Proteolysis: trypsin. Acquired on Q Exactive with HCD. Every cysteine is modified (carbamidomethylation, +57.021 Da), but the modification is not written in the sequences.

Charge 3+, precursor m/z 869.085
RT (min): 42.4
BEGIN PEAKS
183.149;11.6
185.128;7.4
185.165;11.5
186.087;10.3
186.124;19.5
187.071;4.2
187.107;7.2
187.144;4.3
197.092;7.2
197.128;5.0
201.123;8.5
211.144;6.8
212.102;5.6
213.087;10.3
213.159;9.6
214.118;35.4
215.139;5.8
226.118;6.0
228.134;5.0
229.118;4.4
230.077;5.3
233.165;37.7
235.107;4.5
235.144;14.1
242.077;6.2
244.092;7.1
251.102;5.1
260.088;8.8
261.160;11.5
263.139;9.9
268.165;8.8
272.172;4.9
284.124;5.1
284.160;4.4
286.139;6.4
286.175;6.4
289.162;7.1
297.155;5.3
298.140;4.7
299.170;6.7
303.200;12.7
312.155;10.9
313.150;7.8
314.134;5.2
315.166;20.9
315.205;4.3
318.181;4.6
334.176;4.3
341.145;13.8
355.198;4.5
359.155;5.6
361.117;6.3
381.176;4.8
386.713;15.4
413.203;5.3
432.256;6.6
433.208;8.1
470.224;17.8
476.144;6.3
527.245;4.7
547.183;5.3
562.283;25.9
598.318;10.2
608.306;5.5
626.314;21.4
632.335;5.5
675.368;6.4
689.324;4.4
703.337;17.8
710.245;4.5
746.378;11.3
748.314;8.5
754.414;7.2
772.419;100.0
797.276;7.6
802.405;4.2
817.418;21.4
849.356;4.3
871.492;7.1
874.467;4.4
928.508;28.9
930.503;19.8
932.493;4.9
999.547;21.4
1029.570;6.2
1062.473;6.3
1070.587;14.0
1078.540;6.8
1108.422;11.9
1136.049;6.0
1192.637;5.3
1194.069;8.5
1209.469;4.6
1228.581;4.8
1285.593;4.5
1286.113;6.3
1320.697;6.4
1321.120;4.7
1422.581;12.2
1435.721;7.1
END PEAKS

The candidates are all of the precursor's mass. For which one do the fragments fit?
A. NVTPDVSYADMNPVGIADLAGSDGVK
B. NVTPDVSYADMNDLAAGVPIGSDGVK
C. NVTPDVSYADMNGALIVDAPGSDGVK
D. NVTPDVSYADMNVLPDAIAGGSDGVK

Best fit: B
b and y ions matched in the spectrum: 7 for A, 15 for B, 7 for C and 8 for D.

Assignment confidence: very strong, 99%
Assignments:
m/z 772.419: y8
m/z 214.118: b2
m/z 928.508: y10
m/z 562.283: y6
m/z 626.314: b6
m/z 999.547: y11
m/z 315.166: b3
m/z 186.124: a2
m/z 470.224: PIGSD internal
m/z 386.713: y8++
m/z 1070.587: y12
m/z 303.200: y3
m/z 1422.581: b13
m/z 312.155: PDV internal
m/z 598.318: a6
m/z 268.165: PIG internal
m/z 260.088: GSD internal
m/z 754.414: y8-H2O
m/z 197.092: b2-NH3
m/z 871.492: y9
m/z 299.170: AAGV internal
m/z 675.368: y7
m/z 286.175: y3-NH3
m/z 361.117: DMN internal
m/z 476.144: DMND internal
m/z 1062.473: b10
m/z 242.077: GSD-H2O internal
m/z 359.155: SDGV internal
m/z 608.306: b6-H2O
m/z 297.155: b3-H2O
m/z 413.203: VTPD internal
m/z 314.134: TPD internal
m/z 228.134: AGV internal
m/z 527.245: b5
m/z 298.140: b3-NH3
m/z 355.198: PIGS internal